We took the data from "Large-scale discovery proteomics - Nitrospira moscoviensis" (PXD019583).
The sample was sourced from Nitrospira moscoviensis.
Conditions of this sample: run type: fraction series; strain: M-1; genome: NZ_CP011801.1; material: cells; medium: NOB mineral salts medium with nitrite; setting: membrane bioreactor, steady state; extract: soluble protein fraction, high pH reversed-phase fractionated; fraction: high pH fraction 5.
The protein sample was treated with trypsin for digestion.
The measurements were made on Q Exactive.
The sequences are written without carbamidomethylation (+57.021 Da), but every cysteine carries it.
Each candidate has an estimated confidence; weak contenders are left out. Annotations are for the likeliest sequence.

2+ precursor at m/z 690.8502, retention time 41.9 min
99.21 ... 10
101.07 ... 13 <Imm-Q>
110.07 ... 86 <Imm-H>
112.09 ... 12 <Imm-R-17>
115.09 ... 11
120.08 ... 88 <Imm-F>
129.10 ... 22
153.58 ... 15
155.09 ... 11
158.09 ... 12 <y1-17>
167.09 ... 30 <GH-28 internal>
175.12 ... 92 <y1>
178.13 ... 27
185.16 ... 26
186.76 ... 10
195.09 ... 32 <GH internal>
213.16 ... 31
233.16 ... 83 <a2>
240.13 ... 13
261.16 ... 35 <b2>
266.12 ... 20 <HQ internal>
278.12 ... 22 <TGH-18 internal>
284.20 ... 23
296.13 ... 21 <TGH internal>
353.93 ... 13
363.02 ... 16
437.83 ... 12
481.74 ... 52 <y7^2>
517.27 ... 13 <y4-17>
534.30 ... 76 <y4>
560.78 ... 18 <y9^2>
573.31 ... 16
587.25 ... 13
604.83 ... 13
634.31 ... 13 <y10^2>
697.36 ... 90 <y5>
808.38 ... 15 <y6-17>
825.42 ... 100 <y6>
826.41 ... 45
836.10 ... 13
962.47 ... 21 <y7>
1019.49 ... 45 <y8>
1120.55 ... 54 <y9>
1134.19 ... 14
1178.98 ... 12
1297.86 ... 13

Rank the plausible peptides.
  LFTGHQYPYVR (0.99)

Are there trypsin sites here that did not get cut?
There are none.

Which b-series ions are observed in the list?
b2.

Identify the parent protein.
Uncharacterized protein (NITMOv2_4067, A0A0K2GHQ1), residues 18 to 28.